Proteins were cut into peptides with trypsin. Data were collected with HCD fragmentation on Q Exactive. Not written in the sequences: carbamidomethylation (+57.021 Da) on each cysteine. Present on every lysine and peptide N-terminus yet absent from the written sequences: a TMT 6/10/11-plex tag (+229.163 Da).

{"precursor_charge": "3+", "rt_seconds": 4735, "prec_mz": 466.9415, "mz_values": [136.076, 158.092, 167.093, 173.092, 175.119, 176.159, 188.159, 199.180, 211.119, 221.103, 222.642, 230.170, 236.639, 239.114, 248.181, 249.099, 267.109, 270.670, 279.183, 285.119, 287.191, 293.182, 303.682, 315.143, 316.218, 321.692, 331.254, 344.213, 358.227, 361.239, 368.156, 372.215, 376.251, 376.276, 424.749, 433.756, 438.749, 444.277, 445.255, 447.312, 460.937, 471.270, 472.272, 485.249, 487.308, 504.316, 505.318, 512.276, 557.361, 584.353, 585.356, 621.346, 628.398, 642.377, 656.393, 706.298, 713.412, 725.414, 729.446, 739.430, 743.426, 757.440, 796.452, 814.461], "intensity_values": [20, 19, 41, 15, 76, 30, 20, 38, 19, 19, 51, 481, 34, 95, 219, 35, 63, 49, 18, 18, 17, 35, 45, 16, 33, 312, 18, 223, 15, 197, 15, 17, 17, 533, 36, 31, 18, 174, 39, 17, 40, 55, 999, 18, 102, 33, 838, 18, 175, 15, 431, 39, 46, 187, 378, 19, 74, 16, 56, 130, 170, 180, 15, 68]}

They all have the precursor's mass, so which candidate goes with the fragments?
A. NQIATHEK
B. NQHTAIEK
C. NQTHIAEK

(A)
Matches (b and y ions) = 13 for A, 5 for B and 5 for C.

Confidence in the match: 0.99
Assignments: 376.276 [y1], 505.318 [y2], 642.377 [y3], 321.692 [y3^2], 743.426 [y4], 372.215 [y4^2], 814.461 [y5], 344.213 [b1], 472.272 [b2], 585.356 [b3], 656.393 [b4], 757.440 [b5], 512.276 [b7^2], 487.308 [y2-H2O], 725.414 [y4-H2O], 796.452 [y5-H2O], 739.430 [b5-H2O], 438.749 [b6-H2O^2], 316.218 [a1], 444.277 [a2], 557.361 [a3], 628.398 [a4], 729.446 [a5], 460.937 [prec-H2O^3], 173.092 [internal AT], 211.119 [internal TH-CO], 221.103 [internal TH-H2O], 239.114 [internal TH], 249.099 [internal HE-H2O], 267.109 [internal HE], 368.156 [internal THE], 230.170 [whole tag]